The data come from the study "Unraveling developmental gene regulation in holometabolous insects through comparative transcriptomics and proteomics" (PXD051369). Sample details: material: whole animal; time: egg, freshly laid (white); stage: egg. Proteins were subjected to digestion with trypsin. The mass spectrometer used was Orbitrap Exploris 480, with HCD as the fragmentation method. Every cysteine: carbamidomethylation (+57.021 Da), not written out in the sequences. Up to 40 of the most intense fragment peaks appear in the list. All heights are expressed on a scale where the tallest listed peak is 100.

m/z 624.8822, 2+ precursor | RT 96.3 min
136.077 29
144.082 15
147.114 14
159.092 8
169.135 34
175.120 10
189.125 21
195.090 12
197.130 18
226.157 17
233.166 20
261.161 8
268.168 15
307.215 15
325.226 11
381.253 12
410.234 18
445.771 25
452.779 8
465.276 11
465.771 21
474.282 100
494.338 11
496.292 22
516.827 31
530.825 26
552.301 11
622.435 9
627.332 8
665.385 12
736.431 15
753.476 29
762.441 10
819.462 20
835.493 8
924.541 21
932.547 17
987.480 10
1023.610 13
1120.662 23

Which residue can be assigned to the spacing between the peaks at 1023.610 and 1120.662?
Gap of 97.052 observed, consistent with residue mass 97.053 for proline (P).

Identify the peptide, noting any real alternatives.
KPVALLMHGLLG, 0.99

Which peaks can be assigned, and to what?
189.125 [y(2)], 496.292 [y(5)], 627.332 [y(6)], 924.541 [y(9)], 1023.610 [y(10)], 1120.662 [y(11)], 226.157 [b(2)], 325.226 [b(3)], 622.435 [b(6)], 753.476 [b(7)], 445.771 [b(8)²⁺], 474.282 [b(9)²⁺], 530.825 [b(10)²⁺], 307.215 [b(3)-H2O], 465.276 [b(9)-H2O²⁺], 465.771 [b(9)-NH3²⁺], 169.135 [internal PV-CO], 195.090 [internal HG], 197.130 [internal PV], 268.168 [internal PVA], 381.253 [internal PVAL], 494.338 [internal PVALL]

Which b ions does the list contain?
b2, b3, b6, b7, b8, b9 and b10.

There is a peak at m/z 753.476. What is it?
Ion b(7) is the peak at m/z 753.476: the first 7 residues (KPVALLM), charge 1+.

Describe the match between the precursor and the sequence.
+6.0 ppm, based on a calculated m/z of 624.8785.